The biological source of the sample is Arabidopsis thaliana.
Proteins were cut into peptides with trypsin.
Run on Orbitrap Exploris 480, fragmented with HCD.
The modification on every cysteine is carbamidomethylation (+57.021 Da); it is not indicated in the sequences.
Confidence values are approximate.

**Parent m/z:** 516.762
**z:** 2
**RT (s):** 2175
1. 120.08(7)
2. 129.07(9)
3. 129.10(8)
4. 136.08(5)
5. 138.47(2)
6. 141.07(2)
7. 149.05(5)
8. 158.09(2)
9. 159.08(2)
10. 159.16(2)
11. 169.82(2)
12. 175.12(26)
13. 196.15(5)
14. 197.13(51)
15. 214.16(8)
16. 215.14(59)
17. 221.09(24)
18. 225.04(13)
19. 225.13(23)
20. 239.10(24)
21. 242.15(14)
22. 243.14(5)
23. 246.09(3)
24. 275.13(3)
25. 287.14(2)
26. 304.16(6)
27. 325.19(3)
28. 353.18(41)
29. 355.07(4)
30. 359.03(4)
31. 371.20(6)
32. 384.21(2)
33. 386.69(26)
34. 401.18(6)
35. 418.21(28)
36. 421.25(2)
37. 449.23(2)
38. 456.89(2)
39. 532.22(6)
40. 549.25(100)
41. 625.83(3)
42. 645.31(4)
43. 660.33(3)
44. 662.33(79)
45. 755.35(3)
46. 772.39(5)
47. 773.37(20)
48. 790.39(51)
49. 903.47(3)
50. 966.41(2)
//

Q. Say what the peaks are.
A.
549.25 → y4
662.33 → y5
215.14 → a2
790.39 → y6
353.18 → b3-H2O
418.21 → y3
175.12 → y1
386.69 → y6-H2O++
225.13 → b2-H2O
773.37 → y6-NH3
242.15 → internal-LQ
214.16 → internal-LQ-CO
304.16 → y2
401.18 → y3-NH3
371.20 → b3
532.22 → y4-NH3
243.14 → b2
645.31 → y5-NH3
275.13 → y4++
903.47 → y7
287.14 → y2-NH3
158.09 → y1-NH3

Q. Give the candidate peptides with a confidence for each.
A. ELQIMNER
Confidence: 99%
Close rivals: none

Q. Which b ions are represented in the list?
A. b2 and b3.